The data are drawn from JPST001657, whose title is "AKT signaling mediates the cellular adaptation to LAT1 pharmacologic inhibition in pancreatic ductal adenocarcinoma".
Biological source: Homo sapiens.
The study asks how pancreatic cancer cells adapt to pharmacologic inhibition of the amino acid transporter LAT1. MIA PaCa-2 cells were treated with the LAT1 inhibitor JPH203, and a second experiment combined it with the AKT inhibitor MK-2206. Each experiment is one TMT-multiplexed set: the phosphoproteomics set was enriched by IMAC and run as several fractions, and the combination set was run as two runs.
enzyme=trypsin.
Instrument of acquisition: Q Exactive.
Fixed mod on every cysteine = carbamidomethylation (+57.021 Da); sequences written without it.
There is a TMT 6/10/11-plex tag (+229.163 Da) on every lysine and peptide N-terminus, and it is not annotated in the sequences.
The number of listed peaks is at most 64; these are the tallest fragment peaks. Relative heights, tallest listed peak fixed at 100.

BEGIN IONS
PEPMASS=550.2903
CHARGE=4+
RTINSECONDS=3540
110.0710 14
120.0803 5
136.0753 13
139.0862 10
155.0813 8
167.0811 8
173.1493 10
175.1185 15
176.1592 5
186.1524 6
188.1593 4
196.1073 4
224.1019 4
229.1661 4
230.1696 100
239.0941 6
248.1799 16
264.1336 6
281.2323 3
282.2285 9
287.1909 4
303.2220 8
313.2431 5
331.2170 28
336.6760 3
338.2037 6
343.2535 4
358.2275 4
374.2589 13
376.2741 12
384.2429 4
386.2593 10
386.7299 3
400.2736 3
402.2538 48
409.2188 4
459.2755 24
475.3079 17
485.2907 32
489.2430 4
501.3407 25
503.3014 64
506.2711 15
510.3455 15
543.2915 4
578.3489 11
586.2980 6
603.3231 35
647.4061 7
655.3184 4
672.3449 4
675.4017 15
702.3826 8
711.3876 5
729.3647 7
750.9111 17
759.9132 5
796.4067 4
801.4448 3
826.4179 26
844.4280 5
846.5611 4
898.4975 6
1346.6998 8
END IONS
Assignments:
y1 +R 175.1185
y3 +SF 409.2188
y4 +P 506.2711
y5 +P 603.3231
b1 +T 331.2170
b2 +A 402.2538
b3 +T 503.3014
y3-H2O++ 196.1073
y4-NH3 489.2430
y5-NH3 586.2980
y6-H3PO4 672.3449
y6-H3PO4++ 336.6760
y7-H3PO4 729.3647
y8-H3PO4 826.4179
y11-H3PO4++ 702.3826
y12-H3PO4++ 750.9111
b2-H2O 384.2429
b3-H2O 485.2907
a1 303.2220
a2 374.2589
a3 475.3079
PG internal 155.0813
GYK internal 578.3489
PGYK internal 675.4017
imm F 120.0803
imm Y 136.0753
intact tag 230.1696
Ranked matches:
* TATPPGYKPGS(ph)PPSFR	99%
PTMs: phosphorylation on S11; Calculated monoisotopic mass: 2197.1339 Da; Precursor error: -0.8 ppm; Intensity explained: 65%; Bonds covered: 7 of 15; Source protein: Atrophin-1 (ATN1, P54259); Protein positions: 651-666; Stretches of unproven order: P4-S11, S14-F15